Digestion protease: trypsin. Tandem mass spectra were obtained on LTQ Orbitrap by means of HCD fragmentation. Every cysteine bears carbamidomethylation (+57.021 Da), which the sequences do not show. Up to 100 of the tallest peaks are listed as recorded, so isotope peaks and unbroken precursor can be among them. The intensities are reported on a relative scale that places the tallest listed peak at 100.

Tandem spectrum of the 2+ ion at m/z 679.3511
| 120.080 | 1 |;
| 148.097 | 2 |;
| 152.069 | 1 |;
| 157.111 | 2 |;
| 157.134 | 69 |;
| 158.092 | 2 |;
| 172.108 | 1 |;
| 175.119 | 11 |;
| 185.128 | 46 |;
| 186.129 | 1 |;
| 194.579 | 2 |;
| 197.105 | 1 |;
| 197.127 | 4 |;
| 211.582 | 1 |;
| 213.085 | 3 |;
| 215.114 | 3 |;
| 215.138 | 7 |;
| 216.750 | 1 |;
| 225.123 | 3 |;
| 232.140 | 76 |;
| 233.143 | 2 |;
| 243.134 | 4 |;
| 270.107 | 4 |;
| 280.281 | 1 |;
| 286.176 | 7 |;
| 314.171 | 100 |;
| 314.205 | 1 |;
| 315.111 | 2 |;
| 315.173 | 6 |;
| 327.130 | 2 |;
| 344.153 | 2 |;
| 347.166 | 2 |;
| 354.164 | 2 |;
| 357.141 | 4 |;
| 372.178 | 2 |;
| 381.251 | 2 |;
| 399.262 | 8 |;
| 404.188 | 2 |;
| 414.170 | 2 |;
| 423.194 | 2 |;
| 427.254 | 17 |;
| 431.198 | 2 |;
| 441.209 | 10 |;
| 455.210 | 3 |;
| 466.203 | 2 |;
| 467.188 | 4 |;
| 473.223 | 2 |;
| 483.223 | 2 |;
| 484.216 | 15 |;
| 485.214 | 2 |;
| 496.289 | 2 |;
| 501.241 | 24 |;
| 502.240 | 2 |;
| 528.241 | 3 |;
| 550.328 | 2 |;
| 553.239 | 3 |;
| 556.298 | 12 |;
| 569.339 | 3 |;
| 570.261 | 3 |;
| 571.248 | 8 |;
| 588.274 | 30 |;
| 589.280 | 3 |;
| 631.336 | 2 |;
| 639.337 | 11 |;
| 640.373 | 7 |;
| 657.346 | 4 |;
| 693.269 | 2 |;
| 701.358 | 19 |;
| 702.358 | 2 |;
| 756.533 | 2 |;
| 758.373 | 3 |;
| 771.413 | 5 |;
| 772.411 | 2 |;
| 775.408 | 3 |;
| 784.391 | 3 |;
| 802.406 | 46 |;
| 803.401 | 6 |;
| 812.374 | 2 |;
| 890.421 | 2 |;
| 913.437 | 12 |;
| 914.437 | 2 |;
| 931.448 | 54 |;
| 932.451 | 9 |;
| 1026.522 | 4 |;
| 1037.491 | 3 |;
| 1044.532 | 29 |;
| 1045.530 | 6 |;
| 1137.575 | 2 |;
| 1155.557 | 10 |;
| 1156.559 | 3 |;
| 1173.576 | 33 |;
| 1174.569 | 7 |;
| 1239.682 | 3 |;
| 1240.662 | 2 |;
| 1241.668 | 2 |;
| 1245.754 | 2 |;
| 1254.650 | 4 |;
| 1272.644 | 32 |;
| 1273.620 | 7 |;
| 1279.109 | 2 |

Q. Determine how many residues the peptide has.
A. A total of 13 residues.

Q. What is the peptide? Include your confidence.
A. (me2)-GVEIETISPGDGR
How sure: 90%
Also possible: none

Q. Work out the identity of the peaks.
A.
b3 314.171
y2 232.140
a2 157.134
y9 931.448
b2 185.128
y8 802.406
y11 1173.576
y12 1272.644
y6 588.274
y10 1044.532
y5 501.241
y7 701.358
b4 427.254
y5-NH3 484.216
y9-H2O 913.437
b5 556.298
b6-H2O 639.337
y1 175.119
y11-H2O 1155.557
y9+i 932.451
y6-NH3 571.248
a4 399.262
internal TI 215.138
y11+i 1174.569
a3 286.176
y10+i 1045.530
b3+i 315.173
internal PGD 270.107
internal EI 243.134
internal SPGD 357.141
internal TI-H2O 197.127
b6 657.346
y10-H2O 1026.522
y6+i 589.280
y8-H2O 784.391
y6-H2O 570.261
y2-NH3 215.114
y11-H2O+i 1156.559
internal EI-H2O 225.123
y1-NH3 158.092
y4 404.188
internal EIE 372.178
y3 347.166
internal PGDG 327.130
internal EIE-H2O 354.164
y7+i 702.358
internal EIET 473.223
y2+i 233.143
y9-H2O+i 914.437